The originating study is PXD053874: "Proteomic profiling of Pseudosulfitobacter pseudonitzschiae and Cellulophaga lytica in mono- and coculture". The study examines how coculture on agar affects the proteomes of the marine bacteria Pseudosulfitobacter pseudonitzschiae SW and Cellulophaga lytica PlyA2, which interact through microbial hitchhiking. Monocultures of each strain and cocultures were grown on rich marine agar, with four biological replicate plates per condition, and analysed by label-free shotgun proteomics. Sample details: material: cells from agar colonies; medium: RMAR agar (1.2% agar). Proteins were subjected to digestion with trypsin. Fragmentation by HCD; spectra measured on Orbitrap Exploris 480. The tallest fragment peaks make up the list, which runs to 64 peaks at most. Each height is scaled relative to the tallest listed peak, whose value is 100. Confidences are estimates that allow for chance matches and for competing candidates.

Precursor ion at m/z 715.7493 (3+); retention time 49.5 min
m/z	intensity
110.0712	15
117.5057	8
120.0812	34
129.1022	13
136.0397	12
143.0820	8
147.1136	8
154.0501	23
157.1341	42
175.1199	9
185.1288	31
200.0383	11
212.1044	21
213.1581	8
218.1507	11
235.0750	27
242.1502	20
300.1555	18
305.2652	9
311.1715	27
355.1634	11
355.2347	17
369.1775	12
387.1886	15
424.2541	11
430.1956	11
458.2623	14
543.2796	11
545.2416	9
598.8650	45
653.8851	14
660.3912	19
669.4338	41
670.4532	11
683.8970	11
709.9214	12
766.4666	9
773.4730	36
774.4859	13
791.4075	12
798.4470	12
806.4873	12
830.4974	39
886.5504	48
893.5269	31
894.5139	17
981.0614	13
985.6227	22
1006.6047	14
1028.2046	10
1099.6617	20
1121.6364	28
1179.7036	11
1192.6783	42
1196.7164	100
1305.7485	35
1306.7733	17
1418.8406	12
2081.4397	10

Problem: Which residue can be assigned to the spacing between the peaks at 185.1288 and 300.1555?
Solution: Subtraction gives 115.0267, which matches the residue mass of aspartate (D) (115.0269).

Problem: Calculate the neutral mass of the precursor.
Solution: Neutral mass = 3 × (m/z − 1.00728) = 2144.226 Da.

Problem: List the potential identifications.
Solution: IADSVGALLLADISHPAGLIAK, 0.99

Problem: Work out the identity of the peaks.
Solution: y1 at 147.1136 | y2 at 218.1507 | y7 at 669.4338 | y8 at 806.4873 | y9 at 893.5269 | y10 at 1006.6047 | y11 at 1121.6364 | y12 at 1192.6783 | y13 at 1305.7485 | y14 at 1418.8406 | y14++ at 709.9214 | y15++ at 766.4666 | y17++ at 830.4974 | y20++ at 981.0614 | b2 at 185.1288 | b3 at 300.1555 | b4 at 387.1886 | b6 at 543.2796 | y1-H2O at 129.1022 | b4-H2O at 369.1775 | a2 at 157.1341 | int. GAL at 242.1502 | int. GALL at 355.2347 | imm H at 110.0712

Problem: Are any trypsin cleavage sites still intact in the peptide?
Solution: No.

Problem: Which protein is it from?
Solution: Serine hydroxymethyltransferase (glyA, F0R9X8, Cellulophaga lytica), residues 182 to 203.